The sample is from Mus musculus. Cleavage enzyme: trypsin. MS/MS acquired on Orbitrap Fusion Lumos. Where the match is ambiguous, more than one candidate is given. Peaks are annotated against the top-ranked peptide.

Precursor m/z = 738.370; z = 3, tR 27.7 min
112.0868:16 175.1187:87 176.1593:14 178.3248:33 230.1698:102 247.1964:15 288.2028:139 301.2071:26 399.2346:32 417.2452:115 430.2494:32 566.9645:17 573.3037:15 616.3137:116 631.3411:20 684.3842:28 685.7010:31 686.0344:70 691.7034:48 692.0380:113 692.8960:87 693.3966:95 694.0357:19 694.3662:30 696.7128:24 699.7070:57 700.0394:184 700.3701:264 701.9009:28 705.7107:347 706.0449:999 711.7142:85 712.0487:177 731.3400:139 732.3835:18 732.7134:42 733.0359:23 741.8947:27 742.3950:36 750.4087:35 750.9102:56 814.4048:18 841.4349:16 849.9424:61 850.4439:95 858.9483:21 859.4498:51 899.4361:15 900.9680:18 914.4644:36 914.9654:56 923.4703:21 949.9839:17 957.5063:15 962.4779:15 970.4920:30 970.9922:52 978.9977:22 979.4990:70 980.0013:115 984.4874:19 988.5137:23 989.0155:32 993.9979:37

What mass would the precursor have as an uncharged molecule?
A neutral mass of 2212.088 Da follows from (m/z − 1.00728) × 3.

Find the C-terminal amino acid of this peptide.
The residue is arginine (R).

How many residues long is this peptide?
The peptide has 15 residues.

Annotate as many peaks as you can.
precursor-H3PO4+++: 705.7107
b5: 731.3400
y2: 288.2028
b4: 616.3137
y3: 417.2452
tag ion: 230.1698
b12-H3PO4++ isotope: 850.4439
y10-H3PO4++ isotope: 693.3966
y1: 175.1187
y10-H3PO4++: 692.8960
b12-H3PO4++: 849.9424
y11-H3PO4++ isotope: 750.9102
b13-H3PO4++ isotope: 914.9654
b13-H3PO4++: 914.4644
y11-H3PO4++: 750.4087
y3-H2O: 399.2346
b2: 430.2494
b1: 301.2071
y5: 631.3411
y7-H3PO4: 814.4048
imm R-NH3: 112.0868

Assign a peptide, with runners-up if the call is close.
(+229.16)-AEADDGK(+229.16)RNS(+79.97)VDELR (99%)